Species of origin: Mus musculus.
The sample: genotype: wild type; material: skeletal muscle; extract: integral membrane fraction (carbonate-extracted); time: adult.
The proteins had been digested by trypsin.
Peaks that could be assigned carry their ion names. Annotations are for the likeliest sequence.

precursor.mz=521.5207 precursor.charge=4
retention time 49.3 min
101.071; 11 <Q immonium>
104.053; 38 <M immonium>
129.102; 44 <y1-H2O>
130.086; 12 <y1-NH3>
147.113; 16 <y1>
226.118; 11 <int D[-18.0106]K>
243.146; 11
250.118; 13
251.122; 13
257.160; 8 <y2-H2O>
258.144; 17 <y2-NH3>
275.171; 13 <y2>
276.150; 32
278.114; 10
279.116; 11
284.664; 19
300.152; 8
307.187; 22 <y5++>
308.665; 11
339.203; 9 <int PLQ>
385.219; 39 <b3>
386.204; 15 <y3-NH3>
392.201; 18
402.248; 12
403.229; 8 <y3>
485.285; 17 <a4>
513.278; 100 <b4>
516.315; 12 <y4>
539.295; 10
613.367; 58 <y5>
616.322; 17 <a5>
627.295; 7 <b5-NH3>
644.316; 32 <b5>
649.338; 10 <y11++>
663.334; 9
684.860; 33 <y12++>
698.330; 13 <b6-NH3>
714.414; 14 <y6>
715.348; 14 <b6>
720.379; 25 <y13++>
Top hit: IRDQMAATEQD[-18.0106]KTPLQQK (prob. 50%) / IRDQMAAT[-18.0106]EQDKTPLQQK (prob. 20%) / IRDQMAATE[-18.0106]QDKTPLQQK (prob. 15%)
Too few site-determining ions to place the modification firmly.
From protein: Sarcoplasmic/endoplasmic reticulum calcium ATPase 1 (Atp2a1, Q8R429) | Position in protein: 235-252 | Protein's organism: Mus musculus